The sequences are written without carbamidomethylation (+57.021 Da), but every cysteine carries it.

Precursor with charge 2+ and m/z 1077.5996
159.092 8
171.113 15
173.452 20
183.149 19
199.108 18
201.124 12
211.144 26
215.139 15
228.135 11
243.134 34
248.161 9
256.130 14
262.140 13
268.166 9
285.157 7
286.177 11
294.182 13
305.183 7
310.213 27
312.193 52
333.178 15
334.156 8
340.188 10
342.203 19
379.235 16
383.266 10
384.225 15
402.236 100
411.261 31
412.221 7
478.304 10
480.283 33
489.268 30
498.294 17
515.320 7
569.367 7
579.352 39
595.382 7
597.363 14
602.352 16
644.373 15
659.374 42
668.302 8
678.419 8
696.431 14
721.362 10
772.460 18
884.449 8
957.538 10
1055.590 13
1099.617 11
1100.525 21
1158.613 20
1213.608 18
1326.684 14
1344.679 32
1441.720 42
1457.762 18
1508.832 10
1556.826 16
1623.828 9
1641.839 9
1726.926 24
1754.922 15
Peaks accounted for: 262.140 y2, 333.178 y3, 489.268 y5, 602.352 y6, 659.374 y7, 772.460 y8, 957.538 y11, 1158.613 y14, 1344.679 y16, 1457.762 y17, 1556.826 y18, 199.108 b2, 312.193 b3, 411.261 b4, 498.294 b5, 597.363 b6, 696.431 b7, 294.182 b3-18, 480.283 b5-18, 579.352 b6-18, 678.419 b7-18, 171.113 a2, 383.266 a4, 569.367 a6, 183.149 internal-PI-28, 211.144 internal-PI, 228.135 internal-GLG, 268.166 internal-VSV-18, 286.177 internal-VSV, 310.213 internal-PIV, 595.382 internal-PIVSVV
Call: TPIVSVVIGEGGSGGALGLGVADK via the M+1 peak
Est. probability: 90%
Mods: none
Matched intensity: 53%
Bond coverage: 15 of 23
Observed mass: 2153.185 Da (M+1 peak)
Order not shown by the fragments: T1-P2, G9-E10, G11-S13, G14-A16, G20-V21, D23-K24
Looks chimeric with: ELNERLESEIIDISLPGTK, 2+, precursor 1078.58. Ions: 243.134 b2, 248.161 y2, 305.183 y3, 402.236 y4, 515.320 y5, 884.449 b7, 1100.525 b9, 1213.608 b10, 1441.720 b12, 1641.839 b14, 1754.922 b15

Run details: Sample: Fusobacterium nucleatum subsp. nucleatum ATCC 23726. The sample: strain: ATCC 23726; material: cells; genome: NZ_CP028109.1. Proteins were cut into peptides with trypsin. Fragmentation by HCD; spectra measured on Orbitrap Fusion.